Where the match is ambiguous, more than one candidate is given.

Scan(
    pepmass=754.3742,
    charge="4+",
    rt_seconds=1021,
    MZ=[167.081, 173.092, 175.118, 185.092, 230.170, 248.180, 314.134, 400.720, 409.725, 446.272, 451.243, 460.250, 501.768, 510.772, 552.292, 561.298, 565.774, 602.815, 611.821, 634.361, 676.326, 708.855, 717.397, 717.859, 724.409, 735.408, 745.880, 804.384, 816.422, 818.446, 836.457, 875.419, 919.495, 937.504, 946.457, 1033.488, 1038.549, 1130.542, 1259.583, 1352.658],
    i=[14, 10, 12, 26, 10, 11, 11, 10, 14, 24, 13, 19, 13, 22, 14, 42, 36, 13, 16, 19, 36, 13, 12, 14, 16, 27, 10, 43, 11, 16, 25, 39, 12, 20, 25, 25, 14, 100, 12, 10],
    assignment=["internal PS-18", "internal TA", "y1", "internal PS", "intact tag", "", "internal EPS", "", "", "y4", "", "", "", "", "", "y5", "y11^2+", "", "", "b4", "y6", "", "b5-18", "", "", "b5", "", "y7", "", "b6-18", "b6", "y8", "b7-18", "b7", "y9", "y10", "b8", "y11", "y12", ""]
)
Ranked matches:
1. [+229.1629]-TTTTTTTTTTETITAEPSAAQDDSALR, 0.99
Modifications: a TMT 6/10/11-plex tag on the N-terminus | Monoisotopic mass: 3013.4778 Da | Precursor error: -3.4 ppm | Bonds covered: 15 of 26 | Source protein: Putative 40S ribosomal protein (CTHT_0018890, G0S2Y0) | Location: 740-766 | Organism: Chaetomium thermophilum | Measured neutral mass: 3013.468 Da | Peptide ends: one end was not made by the enzyme

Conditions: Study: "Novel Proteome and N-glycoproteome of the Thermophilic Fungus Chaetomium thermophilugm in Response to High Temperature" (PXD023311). Origin (species): Thermochaetoides thermophila. Protease for the digest: trypsin. Spectra were recorded on Q Exactive Plus using HCD fragmentation.